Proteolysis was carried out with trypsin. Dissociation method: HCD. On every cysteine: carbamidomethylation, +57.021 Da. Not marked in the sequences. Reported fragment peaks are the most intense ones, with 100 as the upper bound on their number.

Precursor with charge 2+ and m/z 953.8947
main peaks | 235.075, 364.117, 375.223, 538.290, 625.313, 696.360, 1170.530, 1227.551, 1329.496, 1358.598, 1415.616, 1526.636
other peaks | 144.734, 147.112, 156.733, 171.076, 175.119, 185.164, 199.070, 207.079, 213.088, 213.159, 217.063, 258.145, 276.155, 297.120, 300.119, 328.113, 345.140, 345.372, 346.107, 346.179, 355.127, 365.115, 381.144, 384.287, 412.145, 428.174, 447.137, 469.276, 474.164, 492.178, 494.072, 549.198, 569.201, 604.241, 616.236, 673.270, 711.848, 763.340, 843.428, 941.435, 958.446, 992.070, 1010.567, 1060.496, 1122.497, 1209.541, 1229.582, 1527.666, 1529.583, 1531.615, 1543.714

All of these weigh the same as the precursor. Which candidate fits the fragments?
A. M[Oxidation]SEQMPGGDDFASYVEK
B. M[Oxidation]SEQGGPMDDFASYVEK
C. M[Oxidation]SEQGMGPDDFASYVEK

M[Oxidation]SEQGMGPDDFASYVEK (C). A count of matched b and y ions gives 12 for A, 14 for B and 16 for C.

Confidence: 0.99
Ion assignments: [(1227.551, "y11"), (235.075, "b2"), (1415.616, "y13"), (1170.530, "y10"), (364.117, "b3"), (625.313, "y5"), (375.223, "y3"), (696.360, "y6"), (538.290, "y4"), (1358.598, "y12"), (1526.636, "y14-NH3"), (171.076, "b2-CH4SO"), (843.428, "y7"), (207.079, "a2"), (549.198, "b5"), (492.178, "b4"), (276.155, "y2"), (958.446, "y8"), (941.435, "y8-NH3"), (1209.541, "y11-H2O"), (217.063, "b2-H2O"), (328.113, "internal-PDD"), (147.112, "y1"), (258.145, "y2-H2O"), (346.107, "b3-H2O"), (474.164, "b4-H2O"), (616.236, "b6-CH4SO"), (763.340, "y14-H2O 2+"), (300.119, "b3-CH4SO"), (345.140, "internal-SEQ"), (428.174, "b4-CH4SO"), (213.088, "internal-PD")]